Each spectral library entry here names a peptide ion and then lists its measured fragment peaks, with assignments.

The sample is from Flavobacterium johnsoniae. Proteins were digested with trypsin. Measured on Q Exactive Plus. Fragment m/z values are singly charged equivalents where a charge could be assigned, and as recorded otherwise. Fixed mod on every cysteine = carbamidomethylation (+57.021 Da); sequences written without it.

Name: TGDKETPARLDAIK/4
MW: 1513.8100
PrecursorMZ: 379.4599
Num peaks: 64
113.071 8
120.081 12
127.049 3
129.102 100 y(1)-H2O+
130.086 57 y(1)-NH3+
131.081 8 a(2)+
136.076 11
141.069 7
143.118 50
147.113 64 y(1)+
147.345 3
155.086 3
157.134 25
159.076 10 b(2)+
171.112 10
173.055 5
185.129 24
213.086 3
226.119 14
228.134 4
244.127 5
248.160 6
251.046 8
260.198 4 y(2)+
283.140 6
288.202 6
301.149 3 GDK internal
302.650 9
312.676 10
331.232 7 y(3)+
333.961 29
337.085 4
402.197 9 b(4)+
409.236 5
412.179 4
414.911 8
418.265 4
430.197 4
457.254 7
465.925 8
474.266 12
492.796 15 y(9)++
503.248 8 a(5)+
513.230 8 b(5)-H2O+
531.241 8 b(5)+
535.297 4
553.310 33 PARLD internal
574.356 43
589.294 52
621.354 4
624.345 44 PARLDA internal
626.338 3
645.394 36
709.436 14
725.389 4
737.428 22
786.480 14 y(7)+
883.536 98 y(8)+
896.251 4
1031.231 4
1113.630 17 y(10)+
1154.583 8
1166.827 6
1413.768 31 y(13)+
Confidence in the match: 99%

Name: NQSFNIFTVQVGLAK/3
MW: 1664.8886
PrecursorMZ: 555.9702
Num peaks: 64
120.081 100 imm F
129.102 14 y(1)-H2O+
130.086 7 y(1)-NH3+
132.077 8
136.076 15
143.118 5
145.098 4
147.112 10 y(1)+
159.092 6
173.128 6
183.113 2
187.107 3
187.144 2
200.139 9 y(2)-H2O+
201.124 4 y(2)-NH3+
204.134 2
209.055 3
218.150 5 y(2)+
221.129 3 FT-CO internal
226.083 4 b(2)-NH3+
228.134 9 NI internal
233.164 3 IF-CO internal
235.109 3 SF internal
239.113 4
242.151 2 GLA internal
243.110 14 b(2)+
243.133 2
249.124 4 FT internal
261.160 4 IF internal
262.117 3 FN internal
285.155 3 QVG internal
312.129 3 b(3)-H2O+
329.179 4
331.236 4 y(3)+
349.151 4 SFN internal
353.219 3
384.694 2
388.256 15 y(4)+
459.199 7 b(4)-H2O+
462.237 2 SFNI internal
483.771 3
485.270 2
487.324 17 y(5)+
505.755 3
533.289 3
591.253 12 b(5)+
597.369 4
598.356 10 y(6)-NH3+
615.384 19 y(6)+
670.284 2
680.360 4
687.314 2 b(6)-NH3+
688.314 3
704.336 18 b(6)+
714.452 18 y(7)+
807.378 2
815.498 38 y(8)+
836.408 2
872.382 2
944.553 8 y(9)-H2O+
962.566 9 y(9)+
1349.743 5
1496.809 7
1606.743 2
Confidence in the match: 99%